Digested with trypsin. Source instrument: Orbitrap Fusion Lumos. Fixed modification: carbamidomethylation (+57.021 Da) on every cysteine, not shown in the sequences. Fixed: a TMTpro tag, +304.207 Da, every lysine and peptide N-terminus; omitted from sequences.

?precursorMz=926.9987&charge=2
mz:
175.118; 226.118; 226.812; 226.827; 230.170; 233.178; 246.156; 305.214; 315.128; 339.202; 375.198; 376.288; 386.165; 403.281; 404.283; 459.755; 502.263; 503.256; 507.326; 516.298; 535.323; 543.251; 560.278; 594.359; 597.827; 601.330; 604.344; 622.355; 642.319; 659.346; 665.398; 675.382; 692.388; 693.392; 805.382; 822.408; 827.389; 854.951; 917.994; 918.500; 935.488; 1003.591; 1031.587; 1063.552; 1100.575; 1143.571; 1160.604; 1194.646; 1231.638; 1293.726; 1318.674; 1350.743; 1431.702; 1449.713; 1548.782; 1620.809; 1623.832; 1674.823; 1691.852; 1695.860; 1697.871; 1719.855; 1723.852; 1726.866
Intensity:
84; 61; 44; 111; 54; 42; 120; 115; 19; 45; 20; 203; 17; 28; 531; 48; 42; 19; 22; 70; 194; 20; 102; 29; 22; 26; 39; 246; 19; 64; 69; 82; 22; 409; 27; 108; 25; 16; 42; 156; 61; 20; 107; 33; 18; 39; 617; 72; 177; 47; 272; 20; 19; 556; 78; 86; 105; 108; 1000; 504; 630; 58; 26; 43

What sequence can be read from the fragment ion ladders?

Neutral mass 1851.983 Da (precursor m/z 926.9987, 2+).

y ladder as read from the C-terminus, with water plus a proton (19.018) as the base:
y1 175.118: +156.100 = R
y2 246.156: +71.038 = A
y3 375.198: +129.042 = E
y4 503.256: +128.058 = Q
y5 560.278: +57.022 = G
y6 659.346: +99.068 = V
y7 822.408: +163.062 = Y
y8 935.488: +113.080 = L/I
y9 1063.552: +128.064 = Q
y10 1160.604: +97.052 = P
y11 1231.638: +71.034 = A
y12 1318.674: +87.036 = S
y13 1449.713: +131.039 = M
Beyond the last y ion, up to the whole peptide (MH+): 403.28 = V with the terminal +304.21

b ladder as read from the N-terminus, with a proton (1.007) as the base:
b1 404.283: +403.276 = V with the terminal +304.21
b2 535.323: +131.040 = M
b3 622.355: +87.032 = S
b4 693.392: +71.037 = A
b6 918.500: +225.108 = tentatively P + Q, order unknown
b7 1031.587: +113.087 = L/I
b8 1194.646: +163.059 = Y
b9 1293.726: +99.080 = V
b10 1350.743: +57.017 = G

The matching sequence is VMSAPQLYVGQEAR, which has a calculated mass of 1851.984 Da. The ladders do not distinguish L from I.

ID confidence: 0.99
Peak labels: {"y1": 175.12, "internal PQ": 226.12, "y2": 246.16, "whole tag": 305.21, "internal GQE": 315.13, "internal PQL": 339.20, "y3": 375.20, "a1": 376.29, "internal GQEA": 386.17, "b1": 404.28, "internal PQLY": 502.26, "y4": 503.26, "a2": 507.33, "b2": 535.32, "y5-NH3": 543.25, "y5": 560.28, "a3": 594.36, "internal PQLYV": 601.33, "b3-H2O": 604.34, "b3": 622.36, "y6-NH3": 642.32, "y6": 659.35, "a4": 665.40, "b4-H2O": 675.38, "b4": 693.39, "y7-NH3": 805.38, "y7": 822.41, "p-H2O 2+": 917.99, "b6": 918.50, "y8": 935.49, "a7": 1003.59, "b7": 1031.59, "y9": 1063.55, "y10-NH3": 1143.57, "y10": 1160.60, "b8": 1194.65, "y11": 1231.64, "b9": 1293.73, "y12": 1318.67, "b10": 1350.74, "y13-H2O": 1431.70, "y13": 1449.71}